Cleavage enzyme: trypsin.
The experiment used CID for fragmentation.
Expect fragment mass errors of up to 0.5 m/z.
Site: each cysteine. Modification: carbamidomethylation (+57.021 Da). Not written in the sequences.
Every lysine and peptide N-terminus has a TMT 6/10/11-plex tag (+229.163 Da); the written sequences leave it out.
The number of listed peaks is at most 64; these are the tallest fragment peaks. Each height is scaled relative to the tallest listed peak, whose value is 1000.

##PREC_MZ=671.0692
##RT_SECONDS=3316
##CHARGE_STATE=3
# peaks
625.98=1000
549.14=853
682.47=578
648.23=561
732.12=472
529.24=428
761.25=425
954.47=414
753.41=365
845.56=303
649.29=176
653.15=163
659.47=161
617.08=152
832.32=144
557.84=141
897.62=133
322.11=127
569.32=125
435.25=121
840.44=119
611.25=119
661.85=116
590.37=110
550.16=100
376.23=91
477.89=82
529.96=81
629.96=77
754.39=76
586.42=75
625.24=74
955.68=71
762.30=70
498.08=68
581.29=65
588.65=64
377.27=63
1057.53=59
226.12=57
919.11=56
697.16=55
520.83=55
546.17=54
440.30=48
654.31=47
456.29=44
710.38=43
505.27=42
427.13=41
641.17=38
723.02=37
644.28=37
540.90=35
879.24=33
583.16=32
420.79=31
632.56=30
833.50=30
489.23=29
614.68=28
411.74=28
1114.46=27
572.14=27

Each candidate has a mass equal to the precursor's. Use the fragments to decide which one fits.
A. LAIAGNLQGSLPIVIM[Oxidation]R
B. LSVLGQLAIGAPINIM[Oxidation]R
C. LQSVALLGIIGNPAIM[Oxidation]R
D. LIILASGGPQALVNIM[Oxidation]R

Candidate D, LIILASGGPQALVNIM[Oxidation]R.

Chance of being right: 99%
Fragment ions:
y2	322.11
y3	435.25
y4	549.14
y5	648.23
y6	761.25
y7	832.32
y9	1057.53
y9²⁺	529.24
y10	1114.46
y10²⁺	557.84
y11²⁺	586.42
y12²⁺	629.96
b2	456.29
b3	569.32
b5	753.41
b6	840.44
b7	897.62
b8	954.47
b8²⁺	477.89
b10²⁺	590.37
b11²⁺	625.98
b13²⁺	732.12
b15²⁺	845.56
b16²⁺	919.11
b10-H2O²⁺	581.29
b12²⁺ or b4	682.47
y4+i	550.16
y5+i	649.29
b5+i	754.39
y6+i	762.30
y7+i	833.50